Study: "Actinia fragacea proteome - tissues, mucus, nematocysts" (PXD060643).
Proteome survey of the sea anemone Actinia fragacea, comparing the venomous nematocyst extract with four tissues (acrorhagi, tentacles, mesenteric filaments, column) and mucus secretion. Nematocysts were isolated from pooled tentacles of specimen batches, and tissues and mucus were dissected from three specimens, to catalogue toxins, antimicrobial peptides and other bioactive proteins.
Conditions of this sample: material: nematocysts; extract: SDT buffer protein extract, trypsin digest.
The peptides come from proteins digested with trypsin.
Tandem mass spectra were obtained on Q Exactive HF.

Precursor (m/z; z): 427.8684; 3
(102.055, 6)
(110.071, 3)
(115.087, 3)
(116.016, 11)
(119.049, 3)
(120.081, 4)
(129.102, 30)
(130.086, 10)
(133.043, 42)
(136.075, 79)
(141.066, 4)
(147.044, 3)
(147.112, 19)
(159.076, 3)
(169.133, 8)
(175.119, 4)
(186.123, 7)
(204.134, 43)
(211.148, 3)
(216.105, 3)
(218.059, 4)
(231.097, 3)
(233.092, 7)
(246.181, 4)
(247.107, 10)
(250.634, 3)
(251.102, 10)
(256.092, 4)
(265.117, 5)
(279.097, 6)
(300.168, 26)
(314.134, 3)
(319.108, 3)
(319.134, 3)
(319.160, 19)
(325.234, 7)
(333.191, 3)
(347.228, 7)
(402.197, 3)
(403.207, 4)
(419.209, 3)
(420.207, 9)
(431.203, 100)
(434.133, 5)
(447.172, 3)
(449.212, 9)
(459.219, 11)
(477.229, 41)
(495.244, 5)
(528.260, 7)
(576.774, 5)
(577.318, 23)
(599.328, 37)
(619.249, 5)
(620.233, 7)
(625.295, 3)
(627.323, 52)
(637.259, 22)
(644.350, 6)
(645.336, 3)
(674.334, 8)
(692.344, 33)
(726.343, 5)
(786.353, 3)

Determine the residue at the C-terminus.
Lysine, i.e. K.

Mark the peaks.
147.112  y1
204.134  y2
319.160  y3
420.207  y4
477.229  y5
637.259  y6
319.134  y6 2+
495.244  y9 2+
576.774  y10 2+
449.212  b3
645.336  b5
129.102  y1-H2O
130.086  y1-NH3
186.123  y2-H2O
402.197  y4-H2O
459.219  y5-H2O
619.249  y6-H2O
620.233  y6-NH3
431.203  b3-H2O
216.105  b3-H2O 2+
528.260  b4-H2O
627.323  b5-H2O
102.055  a1
265.117  a2
141.066  int. GT-H2O
159.076  int. GT
218.059  int. C[Carbamidomethyl]G
319.108  int. C[Carbamidomethyl]GT
434.133  int. C[Carbamidomethyl]GTD
133.043  immonium C(cam)
136.075  immonium Y

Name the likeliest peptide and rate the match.
EYRPVC[Carbamidomethyl]GTDGK
Confidence: near certain
Could also be: none in contention